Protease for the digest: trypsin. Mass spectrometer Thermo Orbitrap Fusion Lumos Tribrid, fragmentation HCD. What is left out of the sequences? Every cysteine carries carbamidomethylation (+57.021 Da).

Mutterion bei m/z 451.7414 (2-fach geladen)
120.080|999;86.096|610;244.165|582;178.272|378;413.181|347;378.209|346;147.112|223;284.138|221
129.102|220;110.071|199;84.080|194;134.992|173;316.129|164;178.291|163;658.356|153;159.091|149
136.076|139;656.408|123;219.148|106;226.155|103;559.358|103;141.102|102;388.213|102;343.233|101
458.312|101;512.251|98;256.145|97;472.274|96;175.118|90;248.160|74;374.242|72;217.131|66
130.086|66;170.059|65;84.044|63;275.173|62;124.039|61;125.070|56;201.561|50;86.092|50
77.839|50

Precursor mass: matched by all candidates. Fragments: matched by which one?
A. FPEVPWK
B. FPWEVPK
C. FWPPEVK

Pick B, FPWEVPK.

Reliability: 0.99
Fragment matches:
84.044 → imm(E-H2O)
84.080 → imm(K-NH3)
120.080 → imm(F)
129.102 → y_1-H2O
130.086 → y_1-NH3
147.112 → y_1
159.091 → imm(W)
217.131 → a_2
226.155 → y_2-H2O
244.165 → y_2
343.233 → y_3
378.209 → y_6(2+)
413.181 → internal-PWE
472.274 → y_4
512.251 → internal-PWEV
658.356 → y_5